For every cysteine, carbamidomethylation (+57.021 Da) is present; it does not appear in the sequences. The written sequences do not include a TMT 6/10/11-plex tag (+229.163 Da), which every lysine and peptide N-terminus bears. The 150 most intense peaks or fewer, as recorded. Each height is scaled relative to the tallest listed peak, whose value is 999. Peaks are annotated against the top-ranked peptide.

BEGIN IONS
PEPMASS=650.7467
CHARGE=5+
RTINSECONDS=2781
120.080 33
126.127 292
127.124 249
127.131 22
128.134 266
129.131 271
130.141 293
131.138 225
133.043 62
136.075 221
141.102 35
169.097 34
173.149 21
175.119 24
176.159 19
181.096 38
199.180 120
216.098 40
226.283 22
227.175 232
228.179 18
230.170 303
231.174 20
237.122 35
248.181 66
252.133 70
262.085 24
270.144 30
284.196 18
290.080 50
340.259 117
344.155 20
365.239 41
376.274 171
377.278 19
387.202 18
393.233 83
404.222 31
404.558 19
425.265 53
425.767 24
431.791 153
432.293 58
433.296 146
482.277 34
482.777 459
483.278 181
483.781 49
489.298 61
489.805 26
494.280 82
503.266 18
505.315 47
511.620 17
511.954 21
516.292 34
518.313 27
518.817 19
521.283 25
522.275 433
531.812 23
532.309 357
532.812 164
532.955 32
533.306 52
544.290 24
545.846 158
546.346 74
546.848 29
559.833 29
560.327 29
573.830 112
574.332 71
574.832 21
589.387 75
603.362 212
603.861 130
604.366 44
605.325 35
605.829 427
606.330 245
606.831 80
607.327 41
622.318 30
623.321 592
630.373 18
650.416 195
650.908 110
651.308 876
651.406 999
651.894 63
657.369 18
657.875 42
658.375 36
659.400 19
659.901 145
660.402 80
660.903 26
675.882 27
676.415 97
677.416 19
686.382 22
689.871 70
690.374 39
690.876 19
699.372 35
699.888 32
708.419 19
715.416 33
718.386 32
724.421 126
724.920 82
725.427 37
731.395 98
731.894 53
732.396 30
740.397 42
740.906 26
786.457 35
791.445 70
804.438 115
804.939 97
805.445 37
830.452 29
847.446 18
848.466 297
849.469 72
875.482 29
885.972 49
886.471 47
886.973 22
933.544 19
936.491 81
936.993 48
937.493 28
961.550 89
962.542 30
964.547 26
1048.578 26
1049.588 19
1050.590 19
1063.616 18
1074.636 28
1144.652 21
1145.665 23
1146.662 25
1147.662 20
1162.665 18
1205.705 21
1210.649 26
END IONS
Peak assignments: 376.274: y1 | 505.315: y2 | 431.791: y3(2+) | 545.846: y5(2+) | 1205.705: y6 | 603.362: y6(2+) | 659.901: y7(2+) | 724.421: y8(2+) | 804.438: y9(2+) | 885.972: y10(2+) | 936.491: y11(2+) | 425.265: b3(2+) | 964.547: b4 | 482.777: b4(2+) | 1063.616: b5 | 532.309: b5(2+) | 1210.649: b6 | 605.829: b6(2+) | 689.871: b8(2+) | 740.397: b9(2+) | 715.416: y8-H2O(2+) | 731.395: b9-H2O(2+) | 141.102: PA-CO internal | 169.097: PA internal | 252.133: PAT-H2O internal | 262.085: CE-CO internal | 270.144: PAT internal | 290.080: CE internal | 120.080: immonium F | 133.043: immonium C(cam) | 136.075: immonium Y | 230.170: cleaved tag | 126.127: tag reporter | 127.124: tag reporter | 127.131: tag reporter | 128.134: tag reporter | 129.131: tag reporter | 130.141: tag reporter | 131.138: tag reporter | 231.174: cleaved tag isotope | 377.278: y1 isotope | 425.767: b3(2+) isotope | 432.293: y3(2+) isotope | 483.278: b4(2+) isotope | 483.781: b4(2+) 2nd isotope | 532.812: b5(2+) isotope | 546.346: y5(2+) isotope | 546.848: y5(2+) 2nd isotope | 603.861: y6(2+) isotope | 604.366: y6(2+) 2nd isotope | 606.330: b6(2+) isotope | 606.831: b6(2+) 2nd isotope | 607.327: b6(2+) 3rd isotope | 660.402: y7(2+) isotope | 660.903: y7(2+) 2nd isotope | 690.374: b8(2+) isotope | 690.876: b8(2+) 2nd isotope | 724.920: y8(2+) isotope | 725.427: y8(2+) 2nd isotope | 731.894: b9-H2O(2+) isotope | 732.396: b9-H2O(2+) 2nd isotope | 804.939: y9(2+) isotope | 805.445: y9(2+) 2nd isotope | 886.471: y10(2+) isotope | 886.973: y10(2+) 2nd isotope | 936.993: y11(2+) isotope | 937.493: y11(2+) 2nd isotope
Sequences that fit:
  FKDDVM[Oxidation]PATYCEIDLDKEK - near certain
Monoisotopic mass: 3248.7120 Da
Error: -4.6 ppm
Intensity explained: 52%
Cleavages seen: 14 of 18
Organism: Homo sapiens
Measured neutral mass: 3248.697 Da
Order not shown by the fragments: F1-D3, P7-A8, L15-D16

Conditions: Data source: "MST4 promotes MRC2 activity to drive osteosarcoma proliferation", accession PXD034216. The sample was taken from Homo sapiens. The sample: strain: SaOS-2; material: osteosarcoma cells; tmt mix: MST4 overexpression and empty vector control, three replicates each. The protease here was trypsin. Acquisition: HCD on Orbitrap Fusion.